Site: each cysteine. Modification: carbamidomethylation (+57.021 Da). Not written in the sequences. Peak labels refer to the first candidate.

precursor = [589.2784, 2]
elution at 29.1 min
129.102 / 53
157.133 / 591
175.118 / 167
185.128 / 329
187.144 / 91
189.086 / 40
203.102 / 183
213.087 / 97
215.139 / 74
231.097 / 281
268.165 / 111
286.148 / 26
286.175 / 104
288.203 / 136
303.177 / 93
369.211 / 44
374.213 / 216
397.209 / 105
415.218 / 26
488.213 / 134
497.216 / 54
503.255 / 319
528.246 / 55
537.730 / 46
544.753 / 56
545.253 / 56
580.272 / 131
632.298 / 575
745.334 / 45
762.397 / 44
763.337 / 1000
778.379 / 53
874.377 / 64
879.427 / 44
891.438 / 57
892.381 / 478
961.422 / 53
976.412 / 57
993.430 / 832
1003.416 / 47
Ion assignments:
- y1 +R, 175.118
- y2 +Q, 303.177
- y3 +A, 374.213
- y4 +E, 503.255
- y5 +E, 632.298
- y6 +M, 763.337
- y7 +Q[Deamidated], 892.381
- y8 +T, 993.430
- y8^2+, 497.216
- b2 +AL, 185.128
- b3 +T, 286.175
- b4 +Q[Deamidated], 415.218
- y2-NH3, 286.148
- y6-H2O, 745.334
- y7-H2O, 874.377
- y8-H2O^2+, 488.213
- y9-H2O^2+, 544.753
- b3-H2O, 268.165
- b4-H2O, 397.209
- b5-H2O, 528.246
- a2, 157.133
- prec-H2O^2+, 580.272
- internal-LT-CO, 187.144
- internal-TQ[Deamidated]-CO, 203.102
- internal-TQ[Deamidated]-H2O, 213.087
- internal-LT, 215.139
- internal-TQ[Deamidated], 231.097
- y9-H2O^2+ M+1, 545.253
Plausible peptides:
1. ALTQ[Deamidated]MEEAQR - 99%
PTMs: deamidation on Q4; Calculated monoisotopic mass: 1176.5445 Da; Precursor mass error: -1.9 ppm; Share of listed intensity explained: 90%; Cleavages seen: 8 of 9; Protein match: Outer kinetochore KNL1 complex subunit ZWINT (ZWINT, O95229); Position in protein: 117-126; Taxon: Homo sapiens; Precursor neutral mass: 1176.542 Da; Stretches of unproven order: A1-L2

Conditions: Sample source (organism): Homo sapiens. Enzyme: trypsin. Fragmentation = HCD.